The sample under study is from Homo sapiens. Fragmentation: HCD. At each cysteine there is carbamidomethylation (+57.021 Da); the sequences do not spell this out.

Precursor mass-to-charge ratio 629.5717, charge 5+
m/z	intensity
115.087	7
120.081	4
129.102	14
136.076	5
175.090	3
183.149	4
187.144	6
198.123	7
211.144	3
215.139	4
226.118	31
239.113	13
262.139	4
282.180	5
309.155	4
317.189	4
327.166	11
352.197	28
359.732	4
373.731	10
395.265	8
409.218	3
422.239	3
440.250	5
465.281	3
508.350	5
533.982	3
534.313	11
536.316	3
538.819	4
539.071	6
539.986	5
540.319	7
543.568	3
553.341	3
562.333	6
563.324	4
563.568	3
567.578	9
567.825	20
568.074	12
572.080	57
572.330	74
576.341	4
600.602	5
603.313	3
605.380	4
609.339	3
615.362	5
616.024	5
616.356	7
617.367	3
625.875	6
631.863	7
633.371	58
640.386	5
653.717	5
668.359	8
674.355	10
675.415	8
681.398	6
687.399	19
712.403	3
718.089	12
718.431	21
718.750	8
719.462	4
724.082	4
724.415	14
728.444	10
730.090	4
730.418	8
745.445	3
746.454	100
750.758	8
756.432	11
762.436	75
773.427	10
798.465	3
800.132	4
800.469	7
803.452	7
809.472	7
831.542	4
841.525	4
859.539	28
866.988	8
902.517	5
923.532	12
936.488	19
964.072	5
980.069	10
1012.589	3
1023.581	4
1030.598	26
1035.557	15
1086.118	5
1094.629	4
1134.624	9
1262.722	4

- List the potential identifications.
  - THLPLALLPQTLLDQKVKVVYVARNAKD, probability 0.99

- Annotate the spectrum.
  746.454 -> b7, 762.436 -> y20 3+, 633.371 -> b6, 226.118 -> internal PQ, 859.539 -> b8, 352.197 -> b3, 1030.598 -> y18 2+, 936.488 -> y8, 687.399 -> y18 3+, 1035.557 -> y9, 239.113 -> b2, 923.532 -> y16 2+, 534.313 -> b10-NH3 2+, 327.166 -> internal PQT, 373.731 -> b7 2+, 728.444 -> b7-H2O, 773.427 -> y7, 980.069 -> y17 2+, 674.355 -> y6, 1134.624 -> y10, 866.988 -> y15 2+, 668.359 -> internal PQTLLD, 730.418 -> y19 3+ isotope, 395.265 -> internal LPLA, 809.472 -> y14 2+, 540.319 -> y14 3+ isotope, 616.356 -> y16 3+ isotope, 800.469 -> y14-H2O 2+, 198.123 -> internal PQ-CO, 631.863 -> y11 2+, 562.333 -> b5, 681.398 -> y12 2+, 187.144 -> internal TL-CO, 615.362 -> b6-H2O, 653.717 -> y17 3+, 282.180 -> internal PLA, 508.350 -> internal PLALL, 440.250 -> internal LPQT, 539.986 -> y14 3+, 616.024 -> y16 3+, 1086.118 -> y19-NH3 2+, 136.076 -> imm Y, 1262.722 -> y11, 831.542 -> a8, 605.380 -> a6, 730.090 -> y19 3+, 183.149 -> internal LP-CO, 1094.629 -> y19 2+, 262.139 -> y2, 841.525 -> b8-H2O, 309.155 -> internal PQT-H2O, 215.139 -> internal TL, 317.189 -> b6 2+, 800.132 -> y21 3+, 745.445 -> y13 2+, 211.144 -> internal LP

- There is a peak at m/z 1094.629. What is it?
  The peak at m/z 1094.629 belongs to y19 2+, i.e. the last 19 residues (QTLLDQKVKVVYVARNAKD), charge 2+.